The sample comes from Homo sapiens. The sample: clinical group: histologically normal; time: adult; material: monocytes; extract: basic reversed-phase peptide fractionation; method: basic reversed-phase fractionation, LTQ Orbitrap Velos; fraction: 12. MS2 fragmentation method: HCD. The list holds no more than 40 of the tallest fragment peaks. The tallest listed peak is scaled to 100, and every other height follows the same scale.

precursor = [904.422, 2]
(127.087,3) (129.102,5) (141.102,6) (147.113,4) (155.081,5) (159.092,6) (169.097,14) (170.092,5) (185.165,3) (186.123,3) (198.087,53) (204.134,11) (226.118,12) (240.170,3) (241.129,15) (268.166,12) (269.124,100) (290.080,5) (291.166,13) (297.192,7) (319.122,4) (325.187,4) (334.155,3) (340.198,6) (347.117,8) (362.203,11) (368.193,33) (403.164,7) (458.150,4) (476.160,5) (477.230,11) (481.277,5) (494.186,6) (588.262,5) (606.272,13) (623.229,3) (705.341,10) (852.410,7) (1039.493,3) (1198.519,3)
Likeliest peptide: (carb)-GPAVIEC(cam)WFVEDASGK
Certainty: 0.99
Mods: carbamylation on the N-terminus and carbamidomethylation on C7
Molecular formula: C80H118N20O26S
Calculated monoisotopic mass: 1806.8247 Da
Explained intensity: 91%
Protein: Tapasin (TAPBP, O15533)
Location: 21-36
Taxon: Homo sapiens
Observed mass: 1806.829 Da
Residues the ladder does not order: G1-P2, C7-W8
Assigned peaks: {"y1-H2O": 129.102, "internal PA-CO": 141.102, "y1": 147.113, "Imm-W": 159.092, "internal PA": 169.097, "a2": 170.092, "y2-H2O": 186.123, "b2": 198.087, "y2": 204.134, "a3": 241.129, "internal PAV": 268.166, "b3": 269.124, "internal EC(cam)": 290.080, "y3": 291.166, "internal C(cam)W-CO": 319.122, "internal WF": 334.155, "a4": 340.198, "internal C(cam)W": 347.117, "y4": 362.203, "b4": 368.193, "internal IEC(cam)": 403.164, "internal EC(cam)W-H2O": 458.150, "internal EC(cam)W": 476.160, "y5": 477.230, "b5": 481.277, "internal C(cam)WF": 494.186, "y6-H2O": 588.262, "y6": 606.272, "internal EC(cam)WF": 623.229, "y7": 705.341, "y8": 852.410, "y10": 1198.519}